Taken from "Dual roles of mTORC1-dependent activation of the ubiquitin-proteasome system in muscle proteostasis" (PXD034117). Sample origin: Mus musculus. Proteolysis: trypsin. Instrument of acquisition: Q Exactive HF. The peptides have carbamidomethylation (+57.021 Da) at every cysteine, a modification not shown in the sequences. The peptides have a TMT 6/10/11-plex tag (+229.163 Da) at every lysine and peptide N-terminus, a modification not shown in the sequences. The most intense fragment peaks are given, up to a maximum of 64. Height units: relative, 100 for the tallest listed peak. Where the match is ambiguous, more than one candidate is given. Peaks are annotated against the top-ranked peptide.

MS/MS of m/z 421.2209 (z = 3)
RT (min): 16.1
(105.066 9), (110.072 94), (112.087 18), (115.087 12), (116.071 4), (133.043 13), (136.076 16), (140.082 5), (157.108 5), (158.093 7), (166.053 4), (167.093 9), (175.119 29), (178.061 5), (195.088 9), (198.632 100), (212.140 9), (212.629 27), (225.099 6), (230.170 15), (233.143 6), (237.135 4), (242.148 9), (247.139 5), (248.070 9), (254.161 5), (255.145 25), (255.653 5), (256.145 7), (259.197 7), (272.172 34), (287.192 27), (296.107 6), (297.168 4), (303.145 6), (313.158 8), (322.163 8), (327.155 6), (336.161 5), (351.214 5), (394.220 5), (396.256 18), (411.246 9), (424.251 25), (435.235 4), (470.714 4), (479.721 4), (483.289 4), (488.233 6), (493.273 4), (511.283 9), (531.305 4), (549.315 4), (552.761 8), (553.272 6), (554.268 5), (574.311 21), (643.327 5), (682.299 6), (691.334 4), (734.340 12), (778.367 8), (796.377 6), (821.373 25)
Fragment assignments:
ion	m/z
Imm-H	110.072
y2	272.172
y1	175.119
b2 2+	212.629
b1	287.192
y2-NH3	255.145
b2	424.251
y6-NH3	821.373
y4-NH3	574.311
a2	396.256
Imm-R-NH3	112.087
Imm-Y	136.076
tag ion	230.170
Imm-C(cam)	133.043
y5-NH3	734.340
int SC	248.070
b3	511.283
y3-NH3	411.246
y1-NH3	158.093
b3 2+	256.145
a1	259.197
y7 2+	488.233
int HS	225.099
b4-H2O 2+	327.155
b4 2+	336.161
y1-H2O	157.108
b3-H2O 2+	247.139
y2-H2O	254.161
y7-NH3 2+	479.721
a3	483.289
b3-H2O	493.273
Matches:
1. GHSCYRPR	secure
Mods: only the fixed ones
Chemical formula: C50[13C]4H85N18[15N]O14S
Theoretical neutral mass: 1260.6349 Da
Error: +4.8 ppm
Matched intensity: 63%
Cleavages seen: 6 of 7
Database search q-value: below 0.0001
From protein: Small ribosomal subunit protein eS6 (Rps6, P62754)
Protein positions: 80-87
Neutral mass: 1260.641 Da